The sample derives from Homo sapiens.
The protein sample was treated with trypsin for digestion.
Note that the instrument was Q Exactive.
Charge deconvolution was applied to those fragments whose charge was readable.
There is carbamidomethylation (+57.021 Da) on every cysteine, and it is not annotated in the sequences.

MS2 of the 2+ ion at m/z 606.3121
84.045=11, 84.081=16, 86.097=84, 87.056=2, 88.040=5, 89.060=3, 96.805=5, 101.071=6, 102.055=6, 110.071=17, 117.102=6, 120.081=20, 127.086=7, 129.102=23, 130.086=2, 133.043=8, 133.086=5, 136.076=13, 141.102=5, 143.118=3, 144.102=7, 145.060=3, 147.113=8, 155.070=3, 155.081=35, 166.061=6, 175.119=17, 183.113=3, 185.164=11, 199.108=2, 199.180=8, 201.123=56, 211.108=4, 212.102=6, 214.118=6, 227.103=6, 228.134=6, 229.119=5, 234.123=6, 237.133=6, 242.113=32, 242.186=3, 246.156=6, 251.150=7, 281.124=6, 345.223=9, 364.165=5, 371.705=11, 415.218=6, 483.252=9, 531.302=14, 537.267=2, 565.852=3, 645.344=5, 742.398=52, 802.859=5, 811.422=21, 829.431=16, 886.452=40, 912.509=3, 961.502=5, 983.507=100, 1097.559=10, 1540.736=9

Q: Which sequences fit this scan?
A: DLPGSPNWVAR
Probability: 0.99

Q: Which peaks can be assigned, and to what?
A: y1 (175.12), y2 (246.16), y3 (345.22), y4 (531.30), y5 (645.34), y6 (742.40), y6(2+) (371.71), y7 (829.43), y7(2+) (415.22), y8 (886.45), y9 (983.51), b2 (229.12), y7-18 (811.42), y9-18(2+) (483.25), b2-18 (211.11), a1 (88.04), a2 (201.12), internal PG-28 (127.09), internal GS (145.06), internal PG (155.08), internal PN (212.10), internal PGS (242.11), Imm-L/I (86.10), Imm-N (87.06)

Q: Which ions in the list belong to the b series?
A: b2.

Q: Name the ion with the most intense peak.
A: m/z 983.507 is due to y9, that is, the last 9 residues (PGSPNWVAR), charge 1+.

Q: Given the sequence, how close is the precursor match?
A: The m/z calculates to 606.3120, so the error is +0.1 ppm.

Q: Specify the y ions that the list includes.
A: y1, y2, y3, y4, y5, y6, y7, y8 and y9.